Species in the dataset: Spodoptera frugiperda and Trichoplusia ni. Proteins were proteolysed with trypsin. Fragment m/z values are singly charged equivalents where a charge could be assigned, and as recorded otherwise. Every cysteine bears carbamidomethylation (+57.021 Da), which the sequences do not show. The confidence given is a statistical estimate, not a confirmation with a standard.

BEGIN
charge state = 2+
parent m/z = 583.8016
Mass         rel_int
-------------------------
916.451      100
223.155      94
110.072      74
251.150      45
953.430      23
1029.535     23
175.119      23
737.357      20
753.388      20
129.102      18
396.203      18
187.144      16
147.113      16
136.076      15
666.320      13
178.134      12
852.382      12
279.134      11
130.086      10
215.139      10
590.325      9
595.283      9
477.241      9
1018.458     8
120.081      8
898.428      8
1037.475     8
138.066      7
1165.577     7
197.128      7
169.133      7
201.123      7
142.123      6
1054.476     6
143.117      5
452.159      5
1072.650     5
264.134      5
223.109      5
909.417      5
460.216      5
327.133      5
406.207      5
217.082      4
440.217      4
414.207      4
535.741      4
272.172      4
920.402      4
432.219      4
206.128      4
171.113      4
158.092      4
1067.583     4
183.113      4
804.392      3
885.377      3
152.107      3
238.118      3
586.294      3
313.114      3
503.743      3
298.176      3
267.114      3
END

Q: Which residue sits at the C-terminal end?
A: R = arginine.

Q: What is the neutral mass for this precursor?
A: The expression (m/z − 1.00728) × 2 evaluates to 1165.589 Da.

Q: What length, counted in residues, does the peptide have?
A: The peptide is 10 residues long.

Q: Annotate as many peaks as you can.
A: 110.072 -> imm H; 136.076 -> imm Y; 158.092 -> y1-NH3; 175.119 -> y1; 223.155 -> a2; 251.150 -> b2; 327.133 -> int. YY; 396.203 -> b3-H2O; 406.207 -> y4; 440.217 -> int. IYY; 460.216 -> y5-NH3; 477.241 -> y5; 590.325 -> y6; 753.388 -> y7; 916.451 -> y8; 1029.535 -> y9

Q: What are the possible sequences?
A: HIYYIAGSSR, probability 0.99

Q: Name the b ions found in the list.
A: b2.

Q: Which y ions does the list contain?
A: y1, y4, y5, y6, y7, y8 and y9.